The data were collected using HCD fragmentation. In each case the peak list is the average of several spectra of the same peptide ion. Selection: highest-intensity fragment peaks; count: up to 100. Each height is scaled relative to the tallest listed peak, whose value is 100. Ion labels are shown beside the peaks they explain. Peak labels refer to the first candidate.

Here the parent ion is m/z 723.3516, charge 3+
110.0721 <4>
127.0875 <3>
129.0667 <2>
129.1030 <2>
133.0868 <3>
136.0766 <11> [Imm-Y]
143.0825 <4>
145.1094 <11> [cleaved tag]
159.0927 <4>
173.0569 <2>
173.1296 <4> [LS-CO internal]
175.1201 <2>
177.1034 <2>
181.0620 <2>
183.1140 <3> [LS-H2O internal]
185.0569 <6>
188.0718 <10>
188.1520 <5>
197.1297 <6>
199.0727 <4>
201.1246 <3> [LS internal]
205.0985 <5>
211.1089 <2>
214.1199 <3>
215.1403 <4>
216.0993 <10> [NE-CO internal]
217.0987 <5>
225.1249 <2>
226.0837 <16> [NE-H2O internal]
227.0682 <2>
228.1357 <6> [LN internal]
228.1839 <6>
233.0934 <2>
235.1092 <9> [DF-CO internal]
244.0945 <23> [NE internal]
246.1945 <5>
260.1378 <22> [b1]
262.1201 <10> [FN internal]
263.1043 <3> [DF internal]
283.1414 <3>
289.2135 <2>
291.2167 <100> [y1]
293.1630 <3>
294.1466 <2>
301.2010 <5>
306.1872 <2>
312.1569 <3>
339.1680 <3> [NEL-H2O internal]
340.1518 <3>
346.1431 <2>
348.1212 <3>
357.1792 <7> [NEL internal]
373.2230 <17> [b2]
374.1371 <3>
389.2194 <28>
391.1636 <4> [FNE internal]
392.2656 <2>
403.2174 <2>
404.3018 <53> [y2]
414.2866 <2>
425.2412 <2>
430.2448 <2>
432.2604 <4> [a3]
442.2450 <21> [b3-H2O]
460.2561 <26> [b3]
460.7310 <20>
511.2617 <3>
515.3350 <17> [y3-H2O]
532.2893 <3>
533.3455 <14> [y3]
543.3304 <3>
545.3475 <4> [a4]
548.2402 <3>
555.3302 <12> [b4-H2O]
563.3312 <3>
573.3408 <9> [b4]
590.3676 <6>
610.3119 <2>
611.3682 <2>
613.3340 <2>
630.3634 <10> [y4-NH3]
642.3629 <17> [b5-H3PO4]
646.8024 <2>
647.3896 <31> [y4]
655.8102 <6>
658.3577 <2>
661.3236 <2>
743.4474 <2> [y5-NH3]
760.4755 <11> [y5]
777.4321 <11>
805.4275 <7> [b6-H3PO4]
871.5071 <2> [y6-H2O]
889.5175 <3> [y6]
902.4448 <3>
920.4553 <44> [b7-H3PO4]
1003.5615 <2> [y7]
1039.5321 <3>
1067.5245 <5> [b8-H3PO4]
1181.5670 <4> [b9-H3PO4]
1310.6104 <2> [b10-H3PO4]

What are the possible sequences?
[iTRAQ4plex]-DLSLS[Phospho]YDFNELNEIK[iTRAQ4plex]
Posterior probability: 99%

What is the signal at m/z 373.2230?
That peak, m/z 373.2230, is b2: the first 2 residues (DL), charge 1+.

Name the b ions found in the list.
b1, b2, b3 and b4.

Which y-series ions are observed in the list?
y1, y2, y3, y4, y5, y6 and y7.